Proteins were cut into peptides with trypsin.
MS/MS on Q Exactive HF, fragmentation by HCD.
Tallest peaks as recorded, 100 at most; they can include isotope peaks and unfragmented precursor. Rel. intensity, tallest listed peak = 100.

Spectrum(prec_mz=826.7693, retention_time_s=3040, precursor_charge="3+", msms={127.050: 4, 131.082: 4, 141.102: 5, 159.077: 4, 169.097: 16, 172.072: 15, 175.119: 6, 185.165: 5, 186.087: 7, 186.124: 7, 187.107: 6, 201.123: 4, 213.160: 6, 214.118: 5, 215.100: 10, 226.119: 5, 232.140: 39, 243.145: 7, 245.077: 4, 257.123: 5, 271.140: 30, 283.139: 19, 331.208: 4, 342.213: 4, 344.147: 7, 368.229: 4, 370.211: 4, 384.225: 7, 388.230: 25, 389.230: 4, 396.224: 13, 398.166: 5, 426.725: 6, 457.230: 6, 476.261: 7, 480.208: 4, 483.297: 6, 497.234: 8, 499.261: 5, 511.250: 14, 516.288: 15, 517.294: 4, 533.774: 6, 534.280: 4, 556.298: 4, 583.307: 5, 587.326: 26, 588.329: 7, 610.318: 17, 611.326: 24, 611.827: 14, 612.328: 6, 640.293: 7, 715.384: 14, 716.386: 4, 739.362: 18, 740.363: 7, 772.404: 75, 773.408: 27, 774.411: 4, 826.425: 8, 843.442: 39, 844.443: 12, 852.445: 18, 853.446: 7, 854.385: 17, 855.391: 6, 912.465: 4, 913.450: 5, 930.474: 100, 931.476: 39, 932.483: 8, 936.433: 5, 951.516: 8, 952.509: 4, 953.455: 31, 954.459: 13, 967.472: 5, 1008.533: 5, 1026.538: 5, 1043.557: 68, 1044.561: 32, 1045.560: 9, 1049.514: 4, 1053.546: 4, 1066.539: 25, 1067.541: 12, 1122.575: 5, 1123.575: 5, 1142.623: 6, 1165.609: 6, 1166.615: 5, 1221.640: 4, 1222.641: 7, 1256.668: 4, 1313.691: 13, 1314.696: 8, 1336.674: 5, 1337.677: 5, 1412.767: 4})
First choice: VDPANIDEVIVGNVLSAGQAQGVGR 0.98
Monoisotopic mass: 2477.2874 Da | Error: -0.5 ppm | Matched intensity: 82% | Bonds covered: 20 of 24 | Precursor neutral mass: 2477.286 Da | Stretches of unproven order: V1-D2, P3-N5, D7-E8
Assigned peaks: 175.12: y1, 232.14: y2, 331.21: y3, 388.23: y4, 516.29: y5, 587.33: y6, 715.38: y7, 772.40: y8, 843.44: y9, 930.47: y10, 1043.56: y11, 1142.62: y12, 1256.67: y13, 1313.69: y14, 1412.77: y15, 215.10: b2, 497.23: b5, 610.32: b6, 854.39: b8, 953.46: b9, 1066.54: b10, 1165.61: b11, 1336.67: b13, 499.26: y5-NH3, 912.47: y10-H2O, 913.45: y10-NH3, 457.23: y10-NH3++, 1026.54: y11-NH3, 480.21: b5-NH3, 936.43: b9-NH3, 1049.51: b10-NH3, 187.11: a2, 131.08: internal SA-CO, 141.10: internal PA-CO, 159.08: internal SA, 169.10: internal PA, 172.07: internal GN, 185.17: internal VI-CO, 186.09: internal AN, 186.12: internal NV-CO, 201.12: internal LS, 213.16: internal VI, 214.12: internal NV, 245.08: internal DE, 257.12: internal AGQ, 271.14: internal VGN, 283.14: internal PAN, 344.15: internal DEV, 384.23: internal IVGN, 396.22: internal PANI, 398.17: internal DPAN, 511.25: internal PANID, 640.29: internal PANIDE, 389.23: y4 13C, 517.29: y5 13C, 588.33: y6 13C, 716.39: y7 13C, 773.41: y8 13C, 774.41: y8 13C2, 844.44: y9 13C, 855.39: b8 13C, 931.48: y10 13C, 932.48: y10 13C2, 954.46: b9 13C, 1044.56: y11 13C, 1045.56: y11 13C2, 1067.54: b10 13C, 1166.62: b11 13C, 1314.70: y14 13C, 1337.68: b13 13C